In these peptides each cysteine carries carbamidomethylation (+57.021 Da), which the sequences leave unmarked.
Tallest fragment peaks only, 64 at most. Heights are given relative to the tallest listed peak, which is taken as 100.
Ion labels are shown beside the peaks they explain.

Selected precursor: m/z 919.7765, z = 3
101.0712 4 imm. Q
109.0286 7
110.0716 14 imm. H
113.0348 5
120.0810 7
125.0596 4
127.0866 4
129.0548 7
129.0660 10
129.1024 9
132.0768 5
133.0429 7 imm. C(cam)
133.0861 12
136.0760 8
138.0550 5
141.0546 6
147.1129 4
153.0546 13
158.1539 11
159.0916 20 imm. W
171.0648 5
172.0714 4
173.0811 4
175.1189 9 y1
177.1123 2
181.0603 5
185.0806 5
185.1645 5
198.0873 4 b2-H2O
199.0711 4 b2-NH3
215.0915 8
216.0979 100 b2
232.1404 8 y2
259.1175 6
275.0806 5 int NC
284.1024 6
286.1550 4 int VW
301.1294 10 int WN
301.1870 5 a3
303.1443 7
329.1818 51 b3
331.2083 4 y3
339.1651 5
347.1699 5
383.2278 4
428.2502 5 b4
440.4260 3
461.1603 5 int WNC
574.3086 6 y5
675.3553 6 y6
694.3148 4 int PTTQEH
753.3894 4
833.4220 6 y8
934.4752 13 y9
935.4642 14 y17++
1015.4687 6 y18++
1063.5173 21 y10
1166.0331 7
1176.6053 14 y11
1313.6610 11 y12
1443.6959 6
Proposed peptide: TNLVWNCPTTQEHIETSATGWVGR
Probability: 99%
Mods: only the fixed ones | Intensity explained: 63% | From protein: Dipeptidyl peptidase 4 (Dpp4, A0ABK0LYN6) | Organism: Rattus norvegicus | Measured neutral mass: 2756.308 Da

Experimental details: Sample origin: Rattus norvegicus. The proteins had been digested by trypsin.